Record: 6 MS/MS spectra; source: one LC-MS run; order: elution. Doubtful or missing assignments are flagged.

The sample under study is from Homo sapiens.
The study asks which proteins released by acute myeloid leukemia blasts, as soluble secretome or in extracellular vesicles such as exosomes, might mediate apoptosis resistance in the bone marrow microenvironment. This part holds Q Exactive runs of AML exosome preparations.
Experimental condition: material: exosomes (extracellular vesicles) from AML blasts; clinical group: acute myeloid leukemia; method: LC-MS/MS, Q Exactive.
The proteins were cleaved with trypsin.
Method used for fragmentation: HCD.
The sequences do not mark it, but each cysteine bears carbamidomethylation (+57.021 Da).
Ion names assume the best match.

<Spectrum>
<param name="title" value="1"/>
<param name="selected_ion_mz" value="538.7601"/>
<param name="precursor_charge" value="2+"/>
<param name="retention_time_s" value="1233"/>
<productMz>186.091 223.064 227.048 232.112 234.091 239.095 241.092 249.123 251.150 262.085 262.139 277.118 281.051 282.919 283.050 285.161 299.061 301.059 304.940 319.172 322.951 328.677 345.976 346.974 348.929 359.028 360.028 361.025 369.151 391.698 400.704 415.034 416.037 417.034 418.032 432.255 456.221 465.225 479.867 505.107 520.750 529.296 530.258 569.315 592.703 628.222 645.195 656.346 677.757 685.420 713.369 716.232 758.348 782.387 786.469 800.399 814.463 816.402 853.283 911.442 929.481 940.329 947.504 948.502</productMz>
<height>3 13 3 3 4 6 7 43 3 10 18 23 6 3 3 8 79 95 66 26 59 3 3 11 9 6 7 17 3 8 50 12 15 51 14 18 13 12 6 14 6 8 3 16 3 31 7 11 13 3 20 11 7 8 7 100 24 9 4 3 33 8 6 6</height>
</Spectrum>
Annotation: y8 at 800.399, y8++ at 400.704, a2 at 249.123, y3 at 319.172, b2 at 277.118, y7 at 713.369, y4 at 432.255, y5 at 569.315, y9-H2O++ at 456.221, y9++ at 465.225, y6 at 656.346, y5++ at 285.161, y8-H2O at 782.387, y8-H2O++ at 391.698, b7 at 758.348, y6++ at 328.677, SGSH internal at 369.151
Top candidate: FESGSHISGR [99%]

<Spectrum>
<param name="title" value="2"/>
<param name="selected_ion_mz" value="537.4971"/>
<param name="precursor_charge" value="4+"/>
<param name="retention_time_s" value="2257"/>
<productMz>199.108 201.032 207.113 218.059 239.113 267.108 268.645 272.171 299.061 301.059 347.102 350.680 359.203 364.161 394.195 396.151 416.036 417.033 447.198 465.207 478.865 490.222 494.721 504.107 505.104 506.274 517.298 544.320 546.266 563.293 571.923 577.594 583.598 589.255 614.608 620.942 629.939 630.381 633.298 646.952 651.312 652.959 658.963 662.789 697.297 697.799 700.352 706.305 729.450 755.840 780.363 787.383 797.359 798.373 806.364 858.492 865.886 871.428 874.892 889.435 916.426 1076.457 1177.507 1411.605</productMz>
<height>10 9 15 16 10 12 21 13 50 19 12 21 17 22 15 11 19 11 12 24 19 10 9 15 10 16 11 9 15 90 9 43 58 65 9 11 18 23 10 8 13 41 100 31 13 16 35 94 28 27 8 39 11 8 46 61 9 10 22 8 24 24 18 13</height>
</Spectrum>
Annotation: y17+++ at 658.963, y12++ at 706.305, y5 at 563.293, y10++ at 589.255, y15+++ at 583.598, y14++ at 806.364, y7 at 787.383, y6 at 700.352, y11++ at 662.789, y13++ at 755.840, y9 at 1076.457, y8 at 916.426, TPEH internal at 465.207, y15++ at 874.892, PEH internal at 364.161, y6++ at 350.680, y10 at 1177.507, y3 at 359.203, y4 at 506.274, y12-NH3++ at 697.799, y7++ at 394.195, y5-NH3 at 546.266, y12 at 1411.605, y12-H2O++ at 697.297, PEHTVS internal at 651.312, y2 at 272.171, EH internal at 267.108, y14-H2O++ at 797.359, TP internal at 199.108, HT internal at 239.113, y15-H2O++ at 865.886
Top candidate: ATPEHTVSFTCESHGFSPR [40%] or ATPQ[Deamidated]HTVSFTCESHGFSPR [30%] or ATPQHTVSFTCESHGFSPR via the M+1 peak [20%]

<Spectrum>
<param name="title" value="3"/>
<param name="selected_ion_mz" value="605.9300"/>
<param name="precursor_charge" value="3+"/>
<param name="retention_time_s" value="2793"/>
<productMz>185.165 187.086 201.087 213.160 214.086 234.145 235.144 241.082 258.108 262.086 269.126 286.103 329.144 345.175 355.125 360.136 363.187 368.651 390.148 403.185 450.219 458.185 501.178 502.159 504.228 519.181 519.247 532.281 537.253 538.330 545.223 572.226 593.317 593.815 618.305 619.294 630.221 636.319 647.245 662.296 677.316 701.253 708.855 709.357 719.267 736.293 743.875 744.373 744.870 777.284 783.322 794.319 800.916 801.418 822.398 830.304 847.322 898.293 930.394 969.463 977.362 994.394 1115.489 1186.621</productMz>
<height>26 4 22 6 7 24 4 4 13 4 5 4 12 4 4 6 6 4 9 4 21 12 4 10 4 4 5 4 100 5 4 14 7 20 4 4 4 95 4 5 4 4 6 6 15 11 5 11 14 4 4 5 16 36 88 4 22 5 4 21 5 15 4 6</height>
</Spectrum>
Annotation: y5 at 537.253, y6 at 636.319, y7 at 822.398, y2 at 234.145, b8 at 847.322, b2 at 201.087, y8 at 969.463, y4 at 450.219, b7 at 719.267, b9 at 994.394, b6 at 572.226, EQ internal at 258.108, b3 at 329.144, b4 at 458.185, y3 at 363.187, y5++ at 269.126, y5-H2O at 519.247, b9-NH3 at 977.362, y6-H2O at 618.305, y6-NH3 at 619.294, y3-H2O at 345.175, b7-H2O at 701.253, b8-NH3 at 830.304, GGM[Oxidation] internal at 262.086, b9-CH4SO at 930.394, b8-CH4SO at 783.322, y7-NH3++ at 403.185
Top candidate: AEQEGGM[Oxidation]QFWVSSESK [99%]

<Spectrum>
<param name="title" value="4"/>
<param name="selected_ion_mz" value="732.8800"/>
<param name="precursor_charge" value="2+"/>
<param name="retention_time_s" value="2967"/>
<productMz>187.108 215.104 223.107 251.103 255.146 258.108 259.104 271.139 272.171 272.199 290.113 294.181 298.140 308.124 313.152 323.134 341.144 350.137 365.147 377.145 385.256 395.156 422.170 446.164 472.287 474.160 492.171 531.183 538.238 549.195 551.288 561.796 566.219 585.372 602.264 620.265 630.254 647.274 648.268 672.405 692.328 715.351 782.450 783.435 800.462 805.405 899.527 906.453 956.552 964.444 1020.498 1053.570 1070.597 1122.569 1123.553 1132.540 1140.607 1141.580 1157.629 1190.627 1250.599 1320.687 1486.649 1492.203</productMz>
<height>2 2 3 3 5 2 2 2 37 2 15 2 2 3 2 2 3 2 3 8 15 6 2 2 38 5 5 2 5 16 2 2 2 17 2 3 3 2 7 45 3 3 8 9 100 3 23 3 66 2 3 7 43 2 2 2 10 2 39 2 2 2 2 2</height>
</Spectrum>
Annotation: y7 at 800.462, y9 at 956.552, y6 at 672.405, y10 at 1070.597, y11 at 1157.629, y4 at 472.287, y2 at 272.171, y8 at 899.527, y5 at 585.372, b6-NH3 at 549.195, y3 at 385.256, b3-H2O at 290.113, y11-NH3 at 1140.607, y7-NH3 at 783.435, y7-H2O at 782.450, b4-H2O at 377.145, b7-NH3 at 648.268, y10-NH3 at 1053.570, b4 at 395.156, y2-NH3 at 255.146, b5-NH3 at 492.171, SY-CO internal at 223.107, b3 at 308.124, YSN internal at 365.147, SY internal at 251.103, NGV internal at 271.139, y12 at 1320.687, SNG internal at 259.104, b7-H2O at 647.274, YSNG internal at 422.170, b6 at 566.219
Top candidate: GSYSNGVQSLSLPR [99%]

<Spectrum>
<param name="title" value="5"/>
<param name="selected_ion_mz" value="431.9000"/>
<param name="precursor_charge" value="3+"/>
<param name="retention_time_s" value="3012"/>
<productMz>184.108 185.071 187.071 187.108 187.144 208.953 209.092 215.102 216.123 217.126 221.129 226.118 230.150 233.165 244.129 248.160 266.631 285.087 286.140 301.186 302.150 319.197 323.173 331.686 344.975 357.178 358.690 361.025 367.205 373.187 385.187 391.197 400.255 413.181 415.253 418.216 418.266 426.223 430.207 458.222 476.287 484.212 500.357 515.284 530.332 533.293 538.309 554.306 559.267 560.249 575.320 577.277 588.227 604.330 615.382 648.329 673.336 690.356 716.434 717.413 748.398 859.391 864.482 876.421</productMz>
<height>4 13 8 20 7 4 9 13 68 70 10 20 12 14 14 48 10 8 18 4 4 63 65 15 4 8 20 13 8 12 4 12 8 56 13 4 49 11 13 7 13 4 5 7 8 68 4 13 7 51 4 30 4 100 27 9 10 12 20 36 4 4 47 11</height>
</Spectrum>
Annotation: y6 at 604.330, y5 at 533.293, y3 at 319.197, b3-NH3 at 413.181, b4-NH3 at 560.249, y4 at 418.266, y2 at 248.160, y8 at 864.482, y7 at 717.413, b4 at 577.277, DV-CO internal at 187.108, ADV internal at 286.140, DK internal at 244.129, DV internal at 215.102, y10++ at 554.306, b3 at 430.207, DKF internal at 391.197, b5 at 690.356, y2-H2O at 230.150, p-NH3+++ at 426.223, b7 at 876.421, b5-NH3 at 673.336, y4-H2O at 400.255, AD internal at 187.071, ADVA internal at 357.178, b4-H2O at 559.267, y5-H2O at 515.284, y3-H2O at 301.186, b7-NH3 at 859.391
Top candidate: WDKFIADVATK [99%]

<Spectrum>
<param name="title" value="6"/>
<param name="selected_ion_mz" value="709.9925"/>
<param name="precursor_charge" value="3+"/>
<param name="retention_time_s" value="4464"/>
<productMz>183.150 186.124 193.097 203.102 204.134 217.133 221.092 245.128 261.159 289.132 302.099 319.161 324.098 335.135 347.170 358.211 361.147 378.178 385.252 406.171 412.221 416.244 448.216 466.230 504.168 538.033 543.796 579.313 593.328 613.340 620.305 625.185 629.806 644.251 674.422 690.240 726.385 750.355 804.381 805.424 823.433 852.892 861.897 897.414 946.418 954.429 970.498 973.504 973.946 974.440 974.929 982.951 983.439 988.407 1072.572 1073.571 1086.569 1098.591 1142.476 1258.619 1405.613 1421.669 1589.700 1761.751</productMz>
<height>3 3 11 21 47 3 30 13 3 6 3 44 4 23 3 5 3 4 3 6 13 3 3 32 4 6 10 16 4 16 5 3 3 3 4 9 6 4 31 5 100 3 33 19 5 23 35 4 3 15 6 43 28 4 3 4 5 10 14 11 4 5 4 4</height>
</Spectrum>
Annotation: y7 at 823.433, y2 at 204.134, y3 at 319.161, y17++ at 982.951, y8 at 970.498, y14++ at 861.897, y4 at 466.230, y13++ at 804.381, b2 at 221.092, y16++ at 954.429, b3 at 335.135, y15++ at 897.414, y5 at 579.313, y17-NH3++ at 974.440, y7++ at 412.221, FP internal at 245.128, y10 at 1258.619, a2 at 193.097, y9 at 1098.591, b7-NH3 at 690.240, CK internal at 289.132, y6 at 726.385, b4 at 406.171, PFLFN[Deamidated] internal at 620.305, PFL internal at 358.211, a4 at 378.178, YC internal at 324.098, b5-NH3 at 504.168, y14-H2O++ at 852.892, y4-H2O at 448.216, y17-H2O++ at 973.946, FL internal at 261.159, y2-H2O at 186.124, b11-H2O++ at 644.251, FP-CO internal at 217.133, DGE internal at 302.099
Top candidate: YGNADGEYCKFPFLFN[Deamidated]GK [99%]